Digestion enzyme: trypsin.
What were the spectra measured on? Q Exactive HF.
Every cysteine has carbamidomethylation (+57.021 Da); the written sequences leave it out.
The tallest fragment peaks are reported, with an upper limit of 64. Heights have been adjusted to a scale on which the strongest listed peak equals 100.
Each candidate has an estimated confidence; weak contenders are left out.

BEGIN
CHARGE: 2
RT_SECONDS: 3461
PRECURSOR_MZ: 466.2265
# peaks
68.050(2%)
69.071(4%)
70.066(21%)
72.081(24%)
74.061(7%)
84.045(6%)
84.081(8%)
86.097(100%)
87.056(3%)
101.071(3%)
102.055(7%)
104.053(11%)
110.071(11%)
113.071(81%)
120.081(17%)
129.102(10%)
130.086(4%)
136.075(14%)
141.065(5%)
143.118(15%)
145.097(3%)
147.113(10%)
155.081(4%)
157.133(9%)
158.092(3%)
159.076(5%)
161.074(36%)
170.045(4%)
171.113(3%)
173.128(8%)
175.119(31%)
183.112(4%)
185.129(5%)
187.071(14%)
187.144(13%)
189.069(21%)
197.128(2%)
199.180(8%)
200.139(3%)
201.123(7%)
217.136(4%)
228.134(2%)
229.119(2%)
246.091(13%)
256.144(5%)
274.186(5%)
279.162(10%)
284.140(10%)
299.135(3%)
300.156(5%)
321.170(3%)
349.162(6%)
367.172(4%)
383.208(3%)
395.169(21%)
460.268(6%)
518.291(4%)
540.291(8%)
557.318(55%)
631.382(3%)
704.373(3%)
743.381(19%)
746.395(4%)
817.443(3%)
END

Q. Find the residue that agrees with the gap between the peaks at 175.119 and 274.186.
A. The separation is 99.067, consistent with valine (V) at residue mass 99.068.

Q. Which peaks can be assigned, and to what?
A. y1 +R (175.119) | y2 +V (274.186) | y3 +W (460.268) | y4 +P (557.318) | y4 2+ (279.162) | y6 +GE (743.381) | b2 +GM (189.069) | b3 +G (246.091) | y1-NH3 (158.092) | y4-NH3 (540.291) | a2 (161.074) | int(PWV) (383.208) | imm. P (70.066) | imm. V (72.081) | imm. E-H2O (84.045) | imm. E (102.055) | imm. M (104.053)

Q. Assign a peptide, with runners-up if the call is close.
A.
* GMGEPWVR	99%

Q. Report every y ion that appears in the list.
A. y1, y2, y3, y4 and y6.

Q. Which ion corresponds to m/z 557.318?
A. The peak at m/z 557.318 comes from y4, that is, the last 4 residues (PWVR), charge 1+.

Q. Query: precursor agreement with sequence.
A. The calculated m/z equals 466.2264; accordingly, the error equals +0.3 ppm.

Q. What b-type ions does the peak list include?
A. b2 and b3.